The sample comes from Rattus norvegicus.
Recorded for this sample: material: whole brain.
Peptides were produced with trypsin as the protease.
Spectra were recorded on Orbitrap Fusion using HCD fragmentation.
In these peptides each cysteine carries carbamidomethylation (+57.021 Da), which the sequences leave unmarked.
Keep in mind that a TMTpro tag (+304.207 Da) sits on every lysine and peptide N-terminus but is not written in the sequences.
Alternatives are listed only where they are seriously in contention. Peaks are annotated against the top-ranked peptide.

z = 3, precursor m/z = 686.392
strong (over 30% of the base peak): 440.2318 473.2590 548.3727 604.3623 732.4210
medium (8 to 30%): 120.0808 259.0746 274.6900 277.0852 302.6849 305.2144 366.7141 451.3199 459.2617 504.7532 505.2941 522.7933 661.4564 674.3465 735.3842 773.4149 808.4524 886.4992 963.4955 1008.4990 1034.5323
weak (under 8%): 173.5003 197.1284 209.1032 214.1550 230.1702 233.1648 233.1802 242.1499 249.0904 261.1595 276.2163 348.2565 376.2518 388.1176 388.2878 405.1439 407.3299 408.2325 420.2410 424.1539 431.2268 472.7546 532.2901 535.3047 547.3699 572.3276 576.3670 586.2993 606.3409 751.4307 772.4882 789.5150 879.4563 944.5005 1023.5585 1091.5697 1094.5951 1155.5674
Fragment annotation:
m/z 120.0808: imm F
m/z 214.1550: internal IQ-28
m/z 233.1648: internal FI-28
m/z 242.1499: internal IQ
m/z 249.0904: internal M[Oxidation]E-28
m/z 259.0746: internal M[Oxidation]E-18
m/z 261.1595: internal FI
m/z 274.6900: y(2)^2
m/z 277.0852: internal M[Oxidation]E
m/z 305.2144: intact tag
m/z 348.2565: a(1)
m/z 376.2518: b(1)
m/z 405.1439: internal QM[Oxidation]E
m/z 424.1539: internal M[Oxidation]EF
m/z 451.3199: y(1)
m/z 505.2941: b(2)
m/z 548.3727: y(2)
m/z 576.3670: a(3)
m/z 604.3623: b(3)
m/z 661.4564: y(3)
m/z 732.4210: b(4)
m/z 772.4882: y(4)-17
m/z 789.5150: y(4)
m/z 879.4563: b(5)
m/z 944.5005: b(6)-64
m/z 1008.4990: b(6)
m/z 1091.5697: b(7)-64
m/z 1155.5674: b(7)
Shortlist:
- AEVQM[Oxidation]EFIQLPK [0.99]
Theoretical neutral mass: 2056.1524 Da | Share of listed intensity explained: 55% | Protein match: Microtubule-associated protein 2 (Map2, P15146) | Species: Rattus norvegicus | Observed mass: 2056.154 Da | Stretches of unproven order: none